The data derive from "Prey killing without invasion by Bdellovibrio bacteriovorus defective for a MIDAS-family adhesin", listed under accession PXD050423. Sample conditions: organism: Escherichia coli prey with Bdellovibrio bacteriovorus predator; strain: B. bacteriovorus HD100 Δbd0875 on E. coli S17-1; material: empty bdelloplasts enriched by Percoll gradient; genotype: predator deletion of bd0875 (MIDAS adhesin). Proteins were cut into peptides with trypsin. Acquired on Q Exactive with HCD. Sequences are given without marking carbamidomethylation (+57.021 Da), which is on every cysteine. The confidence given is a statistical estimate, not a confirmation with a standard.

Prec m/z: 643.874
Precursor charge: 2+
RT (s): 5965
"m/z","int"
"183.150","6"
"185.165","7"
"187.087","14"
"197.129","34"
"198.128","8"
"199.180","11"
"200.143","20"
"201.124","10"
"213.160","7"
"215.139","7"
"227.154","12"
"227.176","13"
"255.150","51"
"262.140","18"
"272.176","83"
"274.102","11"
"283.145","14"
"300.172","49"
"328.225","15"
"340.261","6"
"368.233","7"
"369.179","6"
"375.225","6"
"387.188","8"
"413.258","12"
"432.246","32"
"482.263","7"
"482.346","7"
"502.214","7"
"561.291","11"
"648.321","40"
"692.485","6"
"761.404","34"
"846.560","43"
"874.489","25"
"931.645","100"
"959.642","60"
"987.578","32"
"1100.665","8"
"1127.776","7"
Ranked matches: {"WLLLLSEGLDK": "near certain"}
Modifications: none; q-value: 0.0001
Ion assignments:
mz,ion
199.180,internal LL-CO
201.124,internal LS
227.176,internal LL
262.140,y2+
272.176,a2+
274.102,internal SEG
300.172,b2+
340.261,internal LLL
375.225,y3+
387.188,internal LSEG
413.258,b3+
432.246,y4+
561.291,y5+
648.321,y6+
761.404,y7+
874.489,y8+
987.578,y9+
1100.665,y10+